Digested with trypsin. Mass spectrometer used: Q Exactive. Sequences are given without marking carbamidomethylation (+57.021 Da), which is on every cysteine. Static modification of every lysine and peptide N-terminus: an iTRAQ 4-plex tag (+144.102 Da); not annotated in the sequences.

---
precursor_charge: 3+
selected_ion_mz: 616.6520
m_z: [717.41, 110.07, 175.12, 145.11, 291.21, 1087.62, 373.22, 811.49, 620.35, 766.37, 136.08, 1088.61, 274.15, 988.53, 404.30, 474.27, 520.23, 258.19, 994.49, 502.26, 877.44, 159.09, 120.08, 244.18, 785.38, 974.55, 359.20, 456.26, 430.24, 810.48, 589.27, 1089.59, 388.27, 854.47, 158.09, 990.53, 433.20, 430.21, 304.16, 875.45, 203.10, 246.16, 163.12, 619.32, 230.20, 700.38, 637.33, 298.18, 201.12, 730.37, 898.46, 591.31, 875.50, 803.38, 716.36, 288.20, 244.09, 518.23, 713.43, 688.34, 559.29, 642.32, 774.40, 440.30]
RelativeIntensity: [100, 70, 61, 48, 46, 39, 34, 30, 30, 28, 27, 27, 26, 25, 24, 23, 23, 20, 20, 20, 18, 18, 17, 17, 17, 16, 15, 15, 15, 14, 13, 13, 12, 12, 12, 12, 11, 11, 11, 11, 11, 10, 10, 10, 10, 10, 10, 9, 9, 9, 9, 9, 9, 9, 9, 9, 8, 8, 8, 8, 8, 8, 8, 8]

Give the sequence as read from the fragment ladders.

Precursor m/z = 616.6520, charge = 3+, neutral mass = 1846.934 Da.

The y ladder begins at 19.018 (water plus a proton) and is read from the C-terminus:
y1 175.12: +156.10 = R
y2 288.20: +113.08 = L/I
y 620.35: +332.15 = an unassigned stretch
y 717.41: +97.06 = P
y 854.47: +137.06 = H
Gap from the last y ion to MH+: 993.47 = an unassigned stretch

Start at 1.007 (a proton) and follow the b series from the N-terminus:
b1 274.15: +273.14 = E with the terminal +144.10
b2 373.22: +99.07 = V
b3 474.27: +101.05 = T
b4 637.33: +163.06 = Y
b5 766.37: +129.04 = E
b7 994.49: +228.12 = a gap that could be D + L/I, or E + V

Together the steps give EVTYE[gap 228.12]HP[gap 332.15]LR, with each open stretch written as its mass. Any L could be I.

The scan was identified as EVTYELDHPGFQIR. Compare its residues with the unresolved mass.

The gap of 228.12 is LD, calculated 228.111.
The gap of 332.15 is GFQ, calculated 332.148.
Whole peptide: calculated 1846.934 Da, measured 1846.934.

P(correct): 99%
Peak identities: y1 (175.12); y2 (288.20); y5 (620.35); y6 (717.41); y6 2+ (359.20); y7 (854.47); b1 (274.15); b2 (373.22); b3 (474.27); b4 (637.33); b5 (766.37); b7 (994.49); y1-NH3 (158.09); y6-NH3 (700.38); b3-H2O (456.26); b4-H2O (619.32); a1 (246.16); internal-VT (201.12); internal-PGFQ (430.21); immonium H (110.07); immonium F (120.08); immonium Y (136.08); whole tag (145.11)